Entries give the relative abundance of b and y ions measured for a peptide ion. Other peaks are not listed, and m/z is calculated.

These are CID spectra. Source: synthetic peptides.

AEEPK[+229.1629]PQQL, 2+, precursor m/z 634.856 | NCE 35
201.087:4 = b2
260.160:8 = y2
330.130:5 = b3
388.219:2 = y3
441.250:2 = b6²⁺
470.295:88 = y6²⁺
485.272:91 = y4
505.279:6 = b7²⁺
534.816:44 = y7²⁺
569.309:79 = b8²⁺
599.337:5 = y8²⁺
784.440:100 = b5
842.530:3 = y5
881.493:1 = b6
939.582:27 = y6
1009.552:13 = b7
1068.625:2 = y7

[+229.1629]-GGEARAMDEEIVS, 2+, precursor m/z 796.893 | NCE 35
344.213:1 = b2
451.739:2 = b7²⁺
473.256:12 = b3
509.253:52 = b8²⁺
544.293:2 = b4
560.769:1 = y10²⁺
573.774:12 = b9²⁺
625.290:3 = y11²⁺
638.295:74 = b10²⁺
691.314:2 = y6
694.838:100 = b11²⁺
700.394:3 = b5
744.372:96 = b12²⁺
893.392:2 = y8
1017.498:4 = b8
1120.530:8 = y10
1275.584:6 = b10
1388.668:4 = b11

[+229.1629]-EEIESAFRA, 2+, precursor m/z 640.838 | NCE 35
246.156:1 = y2
340.672:1 = y6²⁺
359.213:28 = b1
393.224:5 = y3
464.262:6 = y4
488.255:54 = b2
551.294:84 = y5
596.314:100 = b8²⁺
601.339:31 = b3
680.336:17 = y6
730.382:91 = b4
793.420:44 = y7
817.414:24 = b5
888.451:56 = b6
922.463:27 = y8
1035.520:23 = b7

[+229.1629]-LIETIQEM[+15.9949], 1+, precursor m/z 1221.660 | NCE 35
343.254:1 = b1
456.338:10 = b2
585.381:25 = b3
637.286:1 = y5
686.429:34 = b4
799.513:54 = b5
879.413:2 = y7
927.571:60 = b6
1056.614:100 = b7

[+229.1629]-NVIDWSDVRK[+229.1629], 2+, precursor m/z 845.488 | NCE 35
344.213:10 = b1
376.276:15 = y1
443.282:13 = b2
510.295:10 = y6²⁺
532.377:2 = y2
556.366:9 = b3
567.809:1 = y7²⁺
631.445:100 = y3
657.854:4 = b9²⁺
671.393:78 = b4
673.885:5 = y9²⁺
746.472:3 = y4
833.504:3 = y5
857.472:4 = b5
944.504:3 = b6
1019.584:55 = y6
1059.531:71 = b7
1134.610:9 = y7
1158.599:2 = b8
1247.695:8 = y8
1314.700:8 = b9
1346.763:3 = y9

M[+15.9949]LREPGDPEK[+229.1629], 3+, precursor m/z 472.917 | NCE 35
301.689:100 = y3²⁺
359.203:4 = y4²⁺
376.276:13 = y1
408.189:36 = b7²⁺
417.228:1 = b3
436.240:5 = y6²⁺
456.716:9 = b8²⁺
500.761:2 = y7²⁺
505.318:6 = y2
521.237:5 = b9²⁺
546.270:2 = b4
578.812:3 = y8²⁺
602.371:17 = y3
700.345:2 = b6
815.372:30 = b7

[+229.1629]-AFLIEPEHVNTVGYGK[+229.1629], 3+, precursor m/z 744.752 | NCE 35
301.207:2 = b1
376.276:13 = y1
433.297:32 = y2
448.276:2 = b2
561.360:7 = b3
583.824:47 = b8²⁺
596.361:24 = y3
602.338:15 = y9²⁺
633.358:64 = b9²⁺
653.382:100 = y4
674.444:7 = b4
690.380:49 = b10²⁺
715.385:30 = y11²⁺
752.450:21 = y5
779.907:1 = y12²⁺
790.438:26 = b12²⁺
803.486:39 = b5
818.948:15 = b13²⁺
836.449:3 = y13²⁺
853.498:13 = y6
892.991:3 = y14²⁺
900.539:27 = b6
928.991:8 = b15²⁺
966.525:5 = y15²⁺
967.541:41 = y7
1029.582:17 = b7
1066.609:9 = y8
1166.641:5 = b8
1203.668:1 = y9
1332.711:2 = y10

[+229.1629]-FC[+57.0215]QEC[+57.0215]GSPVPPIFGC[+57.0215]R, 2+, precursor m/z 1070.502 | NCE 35
377.239:4 = b1
392.171:1 = y3
473.252:4 = y8²⁺
537.269:4 = b2
539.240:8 = y4
652.324:1 = y5
665.328:7 = b3
738.342:4 = y13²⁺
749.376:8 = y6
794.370:15 = b4
802.371:3 = y14²⁺
846.429:100 = y7
882.387:40 = y15²⁺
945.497:4 = y8
954.401:11 = b5
1011.423:12 = b6
1042.550:51 = y9
1098.455:27 = b7
1129.582:5 = y10
1186.604:12 = y11
1195.507:5 = b8
1294.576:74 = b9
1346.634:14 = y12
1391.629:4 = b10
1475.677:7 = y13
1601.765:4 = b12
1603.736:3 = y14
1748.834:3 = b13
1763.766:7 = y15
1965.886:3 = b15

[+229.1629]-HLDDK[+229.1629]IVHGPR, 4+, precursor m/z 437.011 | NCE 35
175.119:4 = y1
233.630:21 = y4²⁺
272.172:3 = y2
283.164:6 = y5²⁺
298.174:6 = b3²⁺
329.193:25 = y3
339.706:3 = y6²⁺
345.892:34 = y7³⁺
355.687:14 = b4²⁺
356.547:100 = b5³⁺
367.229:9 = b1
384.235:26 = y8³⁺
394.241:90 = b6³⁺
422.577:6 = y9³⁺
427.264:15 = b7³⁺
460.272:4 = y10³⁺
466.252:74 = y4
472.950:17 = b8³⁺
480.313:2 = b2
491.957:2 = b9³⁺
518.335:5 = y7²⁺
524.308:3 = b10³⁺
534.316:29 = b5²⁺
565.320:15 = y5
575.848:8 = y8²⁺
590.858:46 = b6²⁺
595.340:13 = b3
633.362:6 = y9²⁺
640.392:40 = b7²⁺
678.405:2 = y6
689.904:2 = y10²⁺
710.367:10 = b4